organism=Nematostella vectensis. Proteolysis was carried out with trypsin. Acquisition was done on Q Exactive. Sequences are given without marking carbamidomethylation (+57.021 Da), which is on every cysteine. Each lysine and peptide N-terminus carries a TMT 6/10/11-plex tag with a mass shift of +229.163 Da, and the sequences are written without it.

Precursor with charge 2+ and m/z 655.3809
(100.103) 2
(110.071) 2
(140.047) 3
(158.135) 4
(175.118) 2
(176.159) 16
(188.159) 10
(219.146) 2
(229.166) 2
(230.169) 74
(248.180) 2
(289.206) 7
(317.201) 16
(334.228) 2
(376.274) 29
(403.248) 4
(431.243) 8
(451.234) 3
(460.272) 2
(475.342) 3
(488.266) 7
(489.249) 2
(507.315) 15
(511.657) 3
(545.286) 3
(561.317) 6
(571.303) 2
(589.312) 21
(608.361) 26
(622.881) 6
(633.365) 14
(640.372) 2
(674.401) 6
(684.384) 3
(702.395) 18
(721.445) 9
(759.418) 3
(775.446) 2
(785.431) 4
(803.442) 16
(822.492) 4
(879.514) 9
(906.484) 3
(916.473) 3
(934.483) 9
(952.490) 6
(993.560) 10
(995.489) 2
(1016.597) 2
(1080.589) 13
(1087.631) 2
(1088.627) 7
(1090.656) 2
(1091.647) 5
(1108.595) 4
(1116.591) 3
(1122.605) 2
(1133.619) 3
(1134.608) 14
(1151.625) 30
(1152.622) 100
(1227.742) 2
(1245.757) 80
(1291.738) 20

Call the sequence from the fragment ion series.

The neutral mass of the precursor (m/z 655.3809, 2+) is 1308.747 Da.

Series: y; read from: C-terminus; start: water plus a proton (19.018):
y1 376.274: +357.256 = K(+229.16)
y2 507.315: +131.041 = M
y3 608.361: +101.046 = T
y4 721.445: +113.084 = L/I
y5 822.492: +101.047 = T
y6 879.514: +57.022 = G
y7 993.560: +114.046 = N
Final y -> MH+: 316.19 = S with the terminal +229.16

b series, read from the N-terminus, beginning at a proton (1.007):
b1 317.201: +316.194 = S with the terminal +229.16
b2 431.243: +114.042 = N
b3 488.266: +57.023 = G
b4 589.312: +101.046 = T
b5 702.395: +113.083 = L/I
b6 803.442: +101.047 = T
b7 934.483: +131.041 = M
How far from the last b ion to MH+ minus water? 357.26 = K(+229.16)

The matching sequence is SNGTITMK, which has a calculated mass of 1308.748 Da. These steps cannot tell L from I.

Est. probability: 0.99
Fragment ions: 230.169 cleaved tag, 289.206 a1+, 317.201 b1+, 376.274 y1+, 403.248 a2+, 431.243 b2+, 460.272 a3+, 488.266 b3+, 507.315 y2+, 561.317 a4+, 571.303 b4-H2O+, 589.312 b4+, 608.361 y3+, 674.401 a5+, 684.384 b5-H2O+, 702.395 b5+, 721.445 y4+, 775.446 a6+, 785.431 b6-H2O+, 803.442 b6+, 822.492 y5+, 879.514 y6+, 906.484 a7+, 916.473 b7-H2O+, 934.483 b7+, 993.560 y7+